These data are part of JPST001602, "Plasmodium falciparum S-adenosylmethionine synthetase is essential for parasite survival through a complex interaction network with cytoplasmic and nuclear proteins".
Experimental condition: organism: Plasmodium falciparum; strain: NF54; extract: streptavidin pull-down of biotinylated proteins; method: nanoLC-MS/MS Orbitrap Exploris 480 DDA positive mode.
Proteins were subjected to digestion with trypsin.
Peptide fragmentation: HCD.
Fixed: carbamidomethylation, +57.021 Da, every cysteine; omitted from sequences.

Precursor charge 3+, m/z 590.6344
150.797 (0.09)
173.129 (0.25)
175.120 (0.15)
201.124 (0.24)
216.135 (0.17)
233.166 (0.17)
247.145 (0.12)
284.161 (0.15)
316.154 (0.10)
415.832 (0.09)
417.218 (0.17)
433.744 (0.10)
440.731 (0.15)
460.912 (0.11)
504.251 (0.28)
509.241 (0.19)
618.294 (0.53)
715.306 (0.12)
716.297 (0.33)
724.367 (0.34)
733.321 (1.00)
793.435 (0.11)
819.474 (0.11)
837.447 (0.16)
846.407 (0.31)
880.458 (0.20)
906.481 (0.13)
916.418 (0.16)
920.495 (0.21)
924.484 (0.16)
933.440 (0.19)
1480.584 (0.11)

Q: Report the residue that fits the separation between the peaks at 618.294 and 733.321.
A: The gap equals 115.027 and corresponds to aspartate (D), which has a residue mass of 115.027.

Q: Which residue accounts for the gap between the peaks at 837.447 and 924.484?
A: The gap is 87.037, which matches serine (S), residue mass 87.032.

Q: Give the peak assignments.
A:
m/z 173.129: internal IS-CO
m/z 175.120: y1
m/z 201.124: internal IS
m/z 216.135: b2
m/z 247.145: internal VF
m/z 417.218: y4
m/z 504.251: y5
m/z 509.241: internal VFFD
m/z 618.294: y6
m/z 715.306: y7-H2O
m/z 716.297: y7-NH3
m/z 724.367: b6
m/z 733.321: y7
m/z 837.447: b7
m/z 846.407: y8
m/z 906.481: b8-H2O
m/z 916.418: y9-NH3
m/z 924.484: b8
m/z 933.440: y9

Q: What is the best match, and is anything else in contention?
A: SKVFFDISIDNSNAGR
Reliability: almost certain

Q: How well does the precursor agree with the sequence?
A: Referenced to the computed m/z of 590.6321, the error is +3.9 ppm.

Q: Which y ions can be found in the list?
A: y1, y4, y5, y6, y7, y8 and y9.